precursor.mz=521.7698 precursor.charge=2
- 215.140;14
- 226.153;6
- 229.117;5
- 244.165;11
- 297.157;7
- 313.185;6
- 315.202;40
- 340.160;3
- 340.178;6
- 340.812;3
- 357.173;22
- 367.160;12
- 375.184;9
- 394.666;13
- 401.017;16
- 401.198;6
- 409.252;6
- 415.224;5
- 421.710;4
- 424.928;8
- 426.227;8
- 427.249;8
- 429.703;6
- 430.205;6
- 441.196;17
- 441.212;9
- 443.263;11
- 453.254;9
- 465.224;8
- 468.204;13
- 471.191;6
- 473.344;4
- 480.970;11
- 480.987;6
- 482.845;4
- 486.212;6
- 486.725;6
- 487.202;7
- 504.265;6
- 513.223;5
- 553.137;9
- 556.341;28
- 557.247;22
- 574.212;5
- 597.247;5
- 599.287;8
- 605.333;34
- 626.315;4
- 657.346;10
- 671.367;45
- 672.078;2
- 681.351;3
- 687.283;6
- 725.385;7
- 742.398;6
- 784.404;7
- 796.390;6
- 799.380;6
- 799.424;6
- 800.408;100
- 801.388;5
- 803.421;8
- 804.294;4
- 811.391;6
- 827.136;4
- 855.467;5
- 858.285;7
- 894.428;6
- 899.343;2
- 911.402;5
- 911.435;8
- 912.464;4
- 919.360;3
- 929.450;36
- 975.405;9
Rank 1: LEEDLQAPK - 99%
Modifications: none | Chemical formula: C45H75N11O17 | Precursor mass error: -8.8 ppm | Intensity explained: 46% | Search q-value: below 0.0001 | Protein: MAGE domain-containing protein (LOC508073, G3MYS0) | Order not fixed by the main ion series: P8-K9
Ion assignments: 215.140 is a2 | 226.153 is y2-H2O | 229.117 is internal-DL | 244.165 is y2 | 313.185 is internal-LQA | 315.202 is y3 | 357.173 is internal-DLQ | 426.227 is y4-NH3 | 443.263 is y4 | 465.224 is y8++ | 487.202 is b4 | 556.341 is y5 | 671.367 is y6 | 799.380 is b7 | 800.408 is y7 | 911.435 is y8-H2O | 929.450 is y8

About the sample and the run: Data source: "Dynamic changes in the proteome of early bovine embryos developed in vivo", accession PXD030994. Organism: Bos taurus. Embryo pools lysed, reduced, alkylated and Trypsin/LysC digested with PreOmics iST kit; one embryo-equivalent (~300 ng) on Aurora C18 nanoLC column, 120 min gradient, timsTOF Pro DDA-PASEF; spectral counting quantification. Conditions of this sample: strain: Holstein (donor dams); material: pooled embryos; setting: developed in vivo; time: 8-12 cell stage. Proteolytic enzyme: trypsin. Note that the instrument was timsTOF Pro.